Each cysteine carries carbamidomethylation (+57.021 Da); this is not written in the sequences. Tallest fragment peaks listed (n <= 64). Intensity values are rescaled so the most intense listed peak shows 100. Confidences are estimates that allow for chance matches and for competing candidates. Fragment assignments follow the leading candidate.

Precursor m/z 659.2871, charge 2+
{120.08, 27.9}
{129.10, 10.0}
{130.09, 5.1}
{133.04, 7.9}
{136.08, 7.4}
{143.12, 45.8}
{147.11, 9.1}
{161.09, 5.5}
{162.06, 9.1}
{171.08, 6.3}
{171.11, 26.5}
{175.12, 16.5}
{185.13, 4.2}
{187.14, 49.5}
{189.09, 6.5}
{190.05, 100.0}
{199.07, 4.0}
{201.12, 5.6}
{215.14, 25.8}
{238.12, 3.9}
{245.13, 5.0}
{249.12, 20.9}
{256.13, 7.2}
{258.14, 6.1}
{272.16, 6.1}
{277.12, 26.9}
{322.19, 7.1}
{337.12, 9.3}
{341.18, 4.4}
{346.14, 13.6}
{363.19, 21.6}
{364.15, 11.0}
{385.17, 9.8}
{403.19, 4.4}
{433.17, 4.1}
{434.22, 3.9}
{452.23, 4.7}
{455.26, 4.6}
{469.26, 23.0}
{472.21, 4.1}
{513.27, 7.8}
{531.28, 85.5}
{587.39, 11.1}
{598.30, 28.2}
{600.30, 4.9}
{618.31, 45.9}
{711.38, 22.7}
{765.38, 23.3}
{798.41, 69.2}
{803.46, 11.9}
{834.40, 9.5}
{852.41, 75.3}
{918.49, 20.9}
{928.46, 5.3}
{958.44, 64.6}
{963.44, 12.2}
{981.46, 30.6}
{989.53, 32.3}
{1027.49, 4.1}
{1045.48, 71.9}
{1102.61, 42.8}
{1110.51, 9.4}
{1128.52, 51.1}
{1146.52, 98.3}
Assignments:
147.11  y1
363.19  y3
434.22  y4
531.28  y5
618.31  y6
765.38  y7
852.41  y8
981.46  y9
1128.52  y10
190.05  b1
337.12  b2
129.10  y1-18
130.09  y1-17
258.14  y2-18
513.27  y5-18
600.30  y6-18
834.40  y8-18
963.44  y9-18
1110.51  y10-18
162.06  a1
238.12  SPA-18 internal
256.13  SPA internal
346.14  FES-18 internal
364.15  FES internal
385.17  PASE internal
Ranked matches:
* [+42.0106]-M[+15.9949]FESFSPASEK (prob. 99%)
Molecular formula: C58H84N12O21S; Calculated monoisotopic mass: 1316.5595 Da; Precursor mass error: +0.1 ppm; Share of listed intensity explained: 41%; Cleavages seen: 9 of 10; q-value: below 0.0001; Order not fixed by the main ion series: S9-E10
Another precursor seems to contribute: AVTSCSLEFFR (2+), giving b2 171.11, y1 175.12, y2 322.19, y3 469.26, y4 598.30, y5 711.38, y6 798.41, y7 958.44, y8 1045.48, y9 1146.52

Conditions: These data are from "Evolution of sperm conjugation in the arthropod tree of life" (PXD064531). Sample details: organism: Cuerna striata; material: spermatostyles (pooled from several males); extract: SDS-PAGE gel slice, in-gel tryptic digest; fraction: gel slice 4. Proteins were cut into peptides with trypsin. MS instrument: Orbitrap Fusion Lumos.